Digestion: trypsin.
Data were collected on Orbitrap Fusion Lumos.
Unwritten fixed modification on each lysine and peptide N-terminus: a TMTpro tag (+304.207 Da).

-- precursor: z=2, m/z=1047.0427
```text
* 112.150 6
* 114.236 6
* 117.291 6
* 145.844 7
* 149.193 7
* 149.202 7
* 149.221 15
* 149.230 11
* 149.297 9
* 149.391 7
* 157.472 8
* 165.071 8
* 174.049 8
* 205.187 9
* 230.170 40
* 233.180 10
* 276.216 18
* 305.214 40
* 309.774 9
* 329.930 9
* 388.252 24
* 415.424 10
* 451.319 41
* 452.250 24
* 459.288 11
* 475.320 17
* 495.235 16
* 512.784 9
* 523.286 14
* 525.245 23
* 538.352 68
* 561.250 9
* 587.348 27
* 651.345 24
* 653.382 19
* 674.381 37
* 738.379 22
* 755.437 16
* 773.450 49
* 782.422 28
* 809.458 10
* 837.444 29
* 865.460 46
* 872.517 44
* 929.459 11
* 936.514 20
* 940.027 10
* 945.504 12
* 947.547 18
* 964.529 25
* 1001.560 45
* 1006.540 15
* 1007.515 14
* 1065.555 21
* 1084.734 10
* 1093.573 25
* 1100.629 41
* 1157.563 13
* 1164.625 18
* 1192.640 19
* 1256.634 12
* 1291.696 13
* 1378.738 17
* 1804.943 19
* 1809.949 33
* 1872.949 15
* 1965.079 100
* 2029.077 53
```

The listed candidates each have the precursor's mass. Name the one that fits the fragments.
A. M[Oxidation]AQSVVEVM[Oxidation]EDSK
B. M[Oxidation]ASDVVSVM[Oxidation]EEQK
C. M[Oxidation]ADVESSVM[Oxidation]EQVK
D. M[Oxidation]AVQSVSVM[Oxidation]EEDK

A
Matches among the b and y ions: 15 for A, 4 for B, 3 for C and 7 for D.

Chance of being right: 0.99
Annotated peaks:
tag ion 305.21
y1 451.32
b1 452.25
b2-CH4SO 459.29
b2 523.29
y2 538.35
b3-CH4SO 587.35
b3 651.35
y3 653.38
b4-CH4SO 674.38
b4 738.38
b5-CH4SO 773.45
y4 782.42
b5 837.44
y5-CH4SO 865.46
b6-CH4SO 872.52
y5 929.46
b6 936.51
y6-CH4SO 964.53
b7-CH4SO 1001.56
b7 1065.56
y7-CH4SO 1093.57
b8-CH4SO 1100.63
y7 1157.56
b8 1164.63
y8-CH4SO 1192.64
y8 1256.63
y10-CH4SO 1378.74